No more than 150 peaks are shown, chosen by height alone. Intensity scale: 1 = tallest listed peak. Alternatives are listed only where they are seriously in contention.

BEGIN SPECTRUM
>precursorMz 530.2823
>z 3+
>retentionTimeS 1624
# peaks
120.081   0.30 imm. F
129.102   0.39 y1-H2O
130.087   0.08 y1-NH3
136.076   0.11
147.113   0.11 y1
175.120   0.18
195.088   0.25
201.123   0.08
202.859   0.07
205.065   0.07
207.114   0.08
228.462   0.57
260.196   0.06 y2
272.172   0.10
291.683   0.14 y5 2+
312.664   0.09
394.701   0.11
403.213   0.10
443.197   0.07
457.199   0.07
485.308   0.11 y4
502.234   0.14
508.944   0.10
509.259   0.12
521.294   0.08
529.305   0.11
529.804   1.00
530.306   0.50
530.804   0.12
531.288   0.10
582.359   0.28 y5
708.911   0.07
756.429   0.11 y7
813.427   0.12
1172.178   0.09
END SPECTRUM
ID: KEKENGFSSPPQIK (0.90)
Modifications: none | Calculated monoisotopic mass: 1587.8257 Da | Error: -0.4 ppm | Explained intensity: 26% | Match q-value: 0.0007 | Protein: DNA topoisomerase 1 (TOP1, P11387) | Location: 104-117

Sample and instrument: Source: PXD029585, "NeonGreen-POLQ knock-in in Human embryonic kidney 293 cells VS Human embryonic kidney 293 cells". The sample analysed here came from Homo sapiens. Conditions of this sample: strain: HEK-293T; material: nuclear extract; extract: mNeonGreen-Trap immunoprecipitation. Enzyme used for proteolysis: trypsin. Instrument: Orbitrap Exploris 480; fragmentation: HCD.